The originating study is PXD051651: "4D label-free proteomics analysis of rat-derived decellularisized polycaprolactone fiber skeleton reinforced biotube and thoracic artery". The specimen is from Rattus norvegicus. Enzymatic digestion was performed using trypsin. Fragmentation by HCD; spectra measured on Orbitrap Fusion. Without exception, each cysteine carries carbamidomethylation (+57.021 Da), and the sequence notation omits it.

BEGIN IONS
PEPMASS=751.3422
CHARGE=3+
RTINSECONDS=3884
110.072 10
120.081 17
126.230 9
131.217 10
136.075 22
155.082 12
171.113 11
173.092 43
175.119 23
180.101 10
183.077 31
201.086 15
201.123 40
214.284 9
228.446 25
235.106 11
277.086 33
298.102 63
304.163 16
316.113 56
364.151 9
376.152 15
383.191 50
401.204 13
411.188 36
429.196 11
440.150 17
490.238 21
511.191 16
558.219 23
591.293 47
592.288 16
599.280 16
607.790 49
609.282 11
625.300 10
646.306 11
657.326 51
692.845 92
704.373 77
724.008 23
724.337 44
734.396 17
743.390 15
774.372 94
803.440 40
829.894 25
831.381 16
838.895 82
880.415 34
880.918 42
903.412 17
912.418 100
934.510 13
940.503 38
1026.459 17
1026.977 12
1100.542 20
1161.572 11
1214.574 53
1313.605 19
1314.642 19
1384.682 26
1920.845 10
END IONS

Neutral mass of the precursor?
Subtract 1.00728 from the m/z and multiply the result by 3: 2251.005 Da.

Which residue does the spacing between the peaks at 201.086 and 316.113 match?
The difference is 115.027, which corresponds to aspartate (D), residue mass 115.027.

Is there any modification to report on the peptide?
Yes; oxidation on M5.

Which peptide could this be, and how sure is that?
EADIM[Oxidation]EYAVNCHVITWER
How sure: confident, 99%

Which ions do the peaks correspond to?
110.07: imm(H); 136.08: imm(Y); 171.11: int. AV; 173.09: a2; 175.12: y1; 183.08: b2-H2O; 201.09: b2; 235.11: int. YA; 277.09: int. M[Oxidation]E; 298.10: b3-H2O; 304.16: y2; 316.11: b3; 364.15: int. EYA; 376.15: int. DIM[Oxidation]; 401.20: a4; 411.19: b4-H2O; 429.20: b4; 440.15: int. M[Oxidation]EY; 490.24: y3; 558.22: b5-H2O; 591.29: y4; 599.28: y9-NH3²⁺; 607.79: y9²⁺; 646.31: y15³⁺; 657.33: y10²⁺; 692.85: y11²⁺; 704.37: y5; 774.37: y12²⁺; 803.44: y6; 829.89: y13-H2O²⁺; 831.38: b14²⁺; 838.90: y13²⁺; 880.42: y14-CH4SO²⁺; 880.92: y14-CH4SO²⁺ M+1; 903.41: y14-H2O²⁺; 912.42: y14²⁺; 940.50: y7; 1026.46: y16²⁺; 1100.54: y8; 1214.57: y9; 1384.68: y11